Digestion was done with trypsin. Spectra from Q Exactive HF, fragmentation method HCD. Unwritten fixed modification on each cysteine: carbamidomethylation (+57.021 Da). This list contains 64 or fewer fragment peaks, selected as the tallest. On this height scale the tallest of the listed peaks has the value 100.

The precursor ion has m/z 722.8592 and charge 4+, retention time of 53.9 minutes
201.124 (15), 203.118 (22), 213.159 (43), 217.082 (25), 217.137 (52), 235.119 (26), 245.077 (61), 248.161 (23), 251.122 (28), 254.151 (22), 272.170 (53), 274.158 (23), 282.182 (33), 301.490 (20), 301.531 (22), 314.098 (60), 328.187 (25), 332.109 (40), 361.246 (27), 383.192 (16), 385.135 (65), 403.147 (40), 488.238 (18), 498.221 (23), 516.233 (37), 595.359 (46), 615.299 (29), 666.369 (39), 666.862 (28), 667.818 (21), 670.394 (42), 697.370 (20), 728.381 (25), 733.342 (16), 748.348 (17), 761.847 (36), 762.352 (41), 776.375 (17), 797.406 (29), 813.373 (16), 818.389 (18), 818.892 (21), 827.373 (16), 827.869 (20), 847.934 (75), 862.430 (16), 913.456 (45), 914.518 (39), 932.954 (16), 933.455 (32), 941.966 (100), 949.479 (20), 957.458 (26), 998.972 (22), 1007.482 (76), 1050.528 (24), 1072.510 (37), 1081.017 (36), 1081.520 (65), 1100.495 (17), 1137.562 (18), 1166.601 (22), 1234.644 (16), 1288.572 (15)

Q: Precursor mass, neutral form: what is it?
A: The calculation (m/z − 1.00728) × 4 returns 2887.408 Da.

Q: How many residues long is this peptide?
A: It contains 25 residues.

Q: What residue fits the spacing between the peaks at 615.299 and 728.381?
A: The gap comes to 113.082. The residue that fits is leucine or isoleucine (L/I), residue mass 113.084.

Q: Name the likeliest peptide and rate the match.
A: LVDESALFMGMTAENLHDRYPHITK (prob. 99%)

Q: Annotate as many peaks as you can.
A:
ion	m/z
b2	213.159
y2	248.161
int DES-H2O	314.098
b3	328.187
int DES	332.109
y3	361.246
int DESA	403.147
y5	595.359
b6	615.299
y11++	697.370
b7	728.381
y13++	797.406
y14++	847.934
y15++	913.456
y7	914.518
y16-H2O++	932.954
y16-NH3++	933.455
y16++	941.966
y17-NH3++	998.972
y17++	1007.482
y18-NH3++	1072.510
y18++	1081.017
y18++ 13C	1081.520
y19++	1137.562
y9	1166.601

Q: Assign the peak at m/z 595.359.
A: m/z 595.359 is y5: the last 5 residues (PHITK), charge 1+.

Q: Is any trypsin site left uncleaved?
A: Count: 1. Location: after R19.

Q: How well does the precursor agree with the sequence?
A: The deviation from the calculated m/z of 722.8572 is +2.8 ppm.